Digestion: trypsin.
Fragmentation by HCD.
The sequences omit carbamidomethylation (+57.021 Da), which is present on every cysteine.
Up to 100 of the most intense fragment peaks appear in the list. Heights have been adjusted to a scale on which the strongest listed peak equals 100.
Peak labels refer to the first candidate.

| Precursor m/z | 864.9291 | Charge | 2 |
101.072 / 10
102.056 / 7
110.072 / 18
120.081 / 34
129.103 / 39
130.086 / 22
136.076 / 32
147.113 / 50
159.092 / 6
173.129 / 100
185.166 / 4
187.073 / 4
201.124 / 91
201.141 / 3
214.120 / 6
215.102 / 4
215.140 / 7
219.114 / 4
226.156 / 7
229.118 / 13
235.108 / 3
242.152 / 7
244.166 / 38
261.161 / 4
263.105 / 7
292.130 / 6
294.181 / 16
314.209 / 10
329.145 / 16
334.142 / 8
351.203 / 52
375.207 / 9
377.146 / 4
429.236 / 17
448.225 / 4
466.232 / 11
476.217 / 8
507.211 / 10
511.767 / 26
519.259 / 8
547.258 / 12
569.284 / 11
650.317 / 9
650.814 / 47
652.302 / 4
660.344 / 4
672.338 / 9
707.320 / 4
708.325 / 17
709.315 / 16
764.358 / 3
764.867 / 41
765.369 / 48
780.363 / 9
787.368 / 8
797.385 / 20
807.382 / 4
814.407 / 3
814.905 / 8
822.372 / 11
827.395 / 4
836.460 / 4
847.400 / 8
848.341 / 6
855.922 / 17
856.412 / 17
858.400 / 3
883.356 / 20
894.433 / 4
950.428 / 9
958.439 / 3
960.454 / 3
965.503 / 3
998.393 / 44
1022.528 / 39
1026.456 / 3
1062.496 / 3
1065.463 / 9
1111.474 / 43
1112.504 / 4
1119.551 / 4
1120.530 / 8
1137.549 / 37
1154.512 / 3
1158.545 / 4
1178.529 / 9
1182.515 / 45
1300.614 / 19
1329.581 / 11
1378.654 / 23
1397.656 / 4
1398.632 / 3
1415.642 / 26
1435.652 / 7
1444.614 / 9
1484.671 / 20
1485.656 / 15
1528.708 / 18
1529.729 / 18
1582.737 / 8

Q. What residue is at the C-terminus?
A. Lysine, written K.

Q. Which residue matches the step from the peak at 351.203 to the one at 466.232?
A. The gap equals 115.029 and corresponds to aspartate (D), which has a residue mass of 115.027.

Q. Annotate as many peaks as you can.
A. [(147.113, "y(1) +K"), (294.181, "y(2) +F"), (351.203, "y(3) +G"), (466.232, "y(4) +D"), (836.460, "y(7) +RTL"), (965.503, "y(8) +E"), (1022.528, "y(9) +G"), (511.767, "y(9) 2+"), (1137.549, "y(10) +N(deam)"), (569.284, "y(10) 2+"), (1300.614, "y(11) +Y"), (650.814, "y(11) 2+"), (1415.642, "y(12) +D"), (708.325, "y(12) 2+"), (1528.708, "y(13) +I"), (764.867, "y(13) 2+"), (814.407, "y(14) 2+ +V"), (201.124, "b(2) +TV"), (314.209, "b(3) +I"), (429.236, "b(4) +D"), (707.320, "b(6) +YN(deam)"), (764.358, "b(7) +G"), (1378.654, "b(12)"), (1435.652, "b(13) +G"), (1582.737, "b(14) +F"), (129.103, "y(1)-H2O"), (130.086, "y(1)-NH3"), (448.225, "y(4)-H2O"), (1119.551, "y(10)-H2O"), (1120.530, "y(10)-NH3"), (1398.632, "y(12)-NH3"), (173.129, "a(2)"), (855.922, "precursor-H2O 2+"), (856.412, "precursor-NH3 2+"), (187.073, "int. GE"), (215.140, "int. TL"), (229.118, "int. ID"), (507.211, "int. IDYN(deam)"), (102.056, "Imm-E"), (120.081, "Imm-F"), (136.076, "Imm-Y"), (765.369, "y(13) 2+ isotope")]

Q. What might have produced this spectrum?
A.
1. TVIDYN(deam)GERTLDGFK 99%

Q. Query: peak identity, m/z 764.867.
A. m/z 764.867, ion y(13) 2+, the last 13 residues (IDYNGERTLDGFK), charge 2+.

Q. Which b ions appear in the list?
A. b2, b3, b4, b6, b7, b12, b13 and b14.

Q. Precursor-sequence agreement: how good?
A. The theoretical value, m/z 864.9256, yields a relative error of +4.1 ppm.